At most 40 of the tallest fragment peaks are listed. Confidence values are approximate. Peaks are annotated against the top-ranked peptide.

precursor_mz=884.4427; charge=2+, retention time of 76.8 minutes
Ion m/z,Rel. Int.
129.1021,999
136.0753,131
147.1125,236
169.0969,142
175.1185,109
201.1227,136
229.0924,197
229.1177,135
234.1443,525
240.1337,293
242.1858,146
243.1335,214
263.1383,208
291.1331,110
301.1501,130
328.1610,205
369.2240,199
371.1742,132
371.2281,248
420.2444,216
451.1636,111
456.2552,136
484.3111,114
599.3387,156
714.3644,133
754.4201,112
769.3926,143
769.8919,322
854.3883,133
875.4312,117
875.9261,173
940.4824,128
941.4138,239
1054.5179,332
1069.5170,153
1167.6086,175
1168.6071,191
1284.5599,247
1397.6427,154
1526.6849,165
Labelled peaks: 129.1021: y1-H2O; 147.1125: y1; 201.1227: int. LS; 229.1177: int. ID; 234.1443: y2; 242.1858: b2; 243.1335: int. LE; 371.2281: b3; 420.2444: y4; 484.3111: b4; 599.3387: b5; 714.3644: b6; 854.3883: y8; 875.4312: precursor-H2O^2; 875.9261: precursor-NH3^2; 941.4138: y9; 1284.5599: y12; 1397.6427: y13; 1526.6849: y14
Putative peptide: KLEIDDLSSSMESVSK (highly likely, 90%)
Mass error: +5.7 ppm | Intensity explained: 55% | Bond coverage: 10 of 15 | Source protein: Myosin-3 (MYH3, P11055) | Location: 1226-1241 | Species: Homo sapiens | Neutral mass: 1766.871 Da

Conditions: The sample material stems from Homo sapiens. Sample details: method: strong cation exchange fractionation; extract: strong cation exchange peptide fraction; fraction: SCX fraction 4. Fragmentation was done with HCD.